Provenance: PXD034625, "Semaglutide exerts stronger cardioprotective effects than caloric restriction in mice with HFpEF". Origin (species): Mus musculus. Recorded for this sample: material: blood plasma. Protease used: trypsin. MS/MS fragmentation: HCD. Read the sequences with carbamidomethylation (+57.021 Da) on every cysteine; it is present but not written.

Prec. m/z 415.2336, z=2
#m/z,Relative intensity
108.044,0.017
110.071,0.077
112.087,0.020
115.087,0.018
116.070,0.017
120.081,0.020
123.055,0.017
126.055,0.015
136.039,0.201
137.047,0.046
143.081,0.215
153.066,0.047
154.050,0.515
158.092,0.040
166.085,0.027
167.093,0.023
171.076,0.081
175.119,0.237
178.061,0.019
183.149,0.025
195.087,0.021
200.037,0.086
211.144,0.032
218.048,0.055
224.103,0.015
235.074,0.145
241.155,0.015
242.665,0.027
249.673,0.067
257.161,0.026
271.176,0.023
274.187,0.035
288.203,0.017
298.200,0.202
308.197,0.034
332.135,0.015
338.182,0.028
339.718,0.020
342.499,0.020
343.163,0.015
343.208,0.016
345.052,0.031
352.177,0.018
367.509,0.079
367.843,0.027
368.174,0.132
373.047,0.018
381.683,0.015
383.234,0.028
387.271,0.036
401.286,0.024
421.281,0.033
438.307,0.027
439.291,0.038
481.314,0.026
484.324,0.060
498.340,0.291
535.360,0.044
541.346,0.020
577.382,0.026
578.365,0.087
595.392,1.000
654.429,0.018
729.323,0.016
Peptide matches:
- M[Oxidation]SPLPLR (moderate)
- M[Oxidation]SPPLLR (very low)
These differ by one swap of neighbours.
Labelled peaks for the leading candidate: 175.119 = y1 +R; 288.203 = y2 +L; 498.340 = y4 +LP; 249.673 = y4++; 595.392 = y5 +P; 298.200 = y5++; 235.074 = b2 +M[Oxidation]S; 158.092 = y1-NH3; 271.176 = y2-NH3; 481.314 = y4-NH3; 578.365 = y5-NH3; 171.076 = b2-CH4SO; 383.234 = parent-CH4SO++; 183.149 = internal PL-CO; 211.144 = internal PL; 308.197 = internal PLP; 421.281 = internal PLPL; 112.087 = imm(R-NH3)